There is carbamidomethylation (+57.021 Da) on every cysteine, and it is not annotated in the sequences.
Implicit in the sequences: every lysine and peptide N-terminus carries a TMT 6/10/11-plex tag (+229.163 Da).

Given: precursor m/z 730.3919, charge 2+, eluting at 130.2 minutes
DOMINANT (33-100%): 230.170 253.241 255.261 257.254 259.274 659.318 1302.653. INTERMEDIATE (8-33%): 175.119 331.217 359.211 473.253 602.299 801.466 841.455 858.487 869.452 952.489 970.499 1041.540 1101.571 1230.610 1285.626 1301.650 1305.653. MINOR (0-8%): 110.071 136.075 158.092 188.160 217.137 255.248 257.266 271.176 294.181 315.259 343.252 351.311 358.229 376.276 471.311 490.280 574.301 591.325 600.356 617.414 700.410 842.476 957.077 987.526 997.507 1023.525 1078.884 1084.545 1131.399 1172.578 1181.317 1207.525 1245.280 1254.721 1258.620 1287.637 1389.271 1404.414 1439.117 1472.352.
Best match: ENEGPLTAMLR - 99%
Calculated monoisotopic mass: 1458.7704 Da; Matched intensity: 35%; Bond coverage: 9 of 10; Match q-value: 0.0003; Protein match: Aminopeptidase (MGAL_10B019629, A0A8B6D196); Location: 723-733; Protein's organism: Mytilus galloprovincialis; Observed mass: 1458.769 Da; Order not fixed by the main ion series: P5-L6
What each peak is:
175.119 → y1
490.280 → y4
591.325 → y5
801.466 → y7
858.487 → y8
987.526 → y9
1101.571 → y10
359.211 → b1
473.253 → b2
602.299 → b3
659.318 → b4
869.452 → b6
970.499 → b7
1041.540 → b8
1172.578 → b9
158.092 → y1-NH3
271.176 → y2-NH3
841.455 → y8-NH3
1084.545 → y10-NH3
952.489 → b7-H2O
1023.525 → b8-H2O
331.217 → a1
574.301 → a3
230.170 → tag ion

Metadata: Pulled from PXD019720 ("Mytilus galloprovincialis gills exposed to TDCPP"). organism=Mytilus galloprovincialis. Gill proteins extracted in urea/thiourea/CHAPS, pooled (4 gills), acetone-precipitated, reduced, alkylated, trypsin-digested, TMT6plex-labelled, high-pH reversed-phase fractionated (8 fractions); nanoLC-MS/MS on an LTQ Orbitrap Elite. The sample: run type: fraction series; material: gills; mixed conditions: control, solvent control (acetone) and TDCPP 10 µg/L at 7 and 28 days; extract: high pH reversed-phase peptide fraction; fraction: fraction 4. Cleaved with trypsin. Spectra were acquired on LTQ Orbitrap Elite.